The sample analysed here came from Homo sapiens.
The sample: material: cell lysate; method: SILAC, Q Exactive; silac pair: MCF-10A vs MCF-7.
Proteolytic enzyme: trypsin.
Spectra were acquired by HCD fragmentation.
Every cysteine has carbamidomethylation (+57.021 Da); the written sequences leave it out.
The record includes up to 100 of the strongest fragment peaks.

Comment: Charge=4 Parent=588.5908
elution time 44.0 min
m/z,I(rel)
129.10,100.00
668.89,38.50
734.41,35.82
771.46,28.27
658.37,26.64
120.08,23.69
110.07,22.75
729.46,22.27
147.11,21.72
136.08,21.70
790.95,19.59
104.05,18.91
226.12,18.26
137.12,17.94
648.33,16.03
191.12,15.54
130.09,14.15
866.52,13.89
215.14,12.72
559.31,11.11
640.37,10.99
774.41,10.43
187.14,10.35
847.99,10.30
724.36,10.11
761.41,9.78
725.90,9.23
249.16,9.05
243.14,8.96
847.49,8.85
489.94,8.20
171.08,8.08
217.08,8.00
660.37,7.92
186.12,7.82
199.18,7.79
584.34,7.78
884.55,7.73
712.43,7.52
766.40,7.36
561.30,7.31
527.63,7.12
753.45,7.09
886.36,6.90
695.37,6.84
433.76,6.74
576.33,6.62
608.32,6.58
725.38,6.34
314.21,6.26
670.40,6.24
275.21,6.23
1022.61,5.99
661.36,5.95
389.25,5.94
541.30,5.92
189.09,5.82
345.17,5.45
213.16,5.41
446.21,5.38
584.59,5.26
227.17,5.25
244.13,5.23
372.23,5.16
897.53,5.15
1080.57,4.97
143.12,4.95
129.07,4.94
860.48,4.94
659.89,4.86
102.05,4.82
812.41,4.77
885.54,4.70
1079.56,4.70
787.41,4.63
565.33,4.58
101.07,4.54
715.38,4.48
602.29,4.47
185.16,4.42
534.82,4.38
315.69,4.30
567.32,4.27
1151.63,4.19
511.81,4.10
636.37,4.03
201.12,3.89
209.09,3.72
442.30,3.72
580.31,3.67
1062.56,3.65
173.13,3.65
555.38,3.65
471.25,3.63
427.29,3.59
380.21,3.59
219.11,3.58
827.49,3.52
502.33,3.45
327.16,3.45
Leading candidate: TDKTLVLLMGKEGVHGGLINKK
Match probability: 0.99
Precursor mass error: -2.8 ppm
Backbone bonds with an ion: 16 of 21
From protein: Profilin-1 (PFN1, P07737)
Protein positions: 106-127
Observed mass: 2350.334 Da
Stretches of unproven order: T1-D2, T4-L5, G13-V14, G16-L18
Annotated peaks:
mz,ion
102.05,imm(E)
104.05,imm(M)
110.07,imm(H)
129.10,y1-H2O
130.09,y1-NH3
147.11,y1
185.16,internal LV-CO
186.12,internal GK
187.14,internal TL-CO
189.09,a2
199.18,internal LL-CO
213.16,internal LV
215.14,internal TL
217.08,b2
227.17,internal LL
243.14,internal NK
244.13,internal DK
275.21,y2
314.21,internal TLV
327.16,b3-H2O
345.17,b3
372.23,y3-NH3
389.25,y3
427.29,internal TLVL
433.76,y8 2+
442.30,internal KTLV
489.94,y14 3+
502.33,y4
511.81,y10 2+
527.63,y15 3+
541.30,b5-H2O
559.31,b5
565.33,y16 3+
567.32,y11-H2O 2+
576.33,y11 2+
584.34,precursor-NH3 4+
584.59,precursor-NH3 4+ M+1
640.37,y12 2+
658.37,b6
659.89,y13-H2O 2+
660.37,y13-NH3 2+
668.89,y13 2+
712.43,y20 3+
725.90,y14-NH3 2+
729.46,y7
734.41,y14 2+
753.45,b7-H2O
771.46,b7
790.95,y15 2+
847.49,y16 2+
866.52,y8
884.55,b8
1022.61,y10
1151.63,y11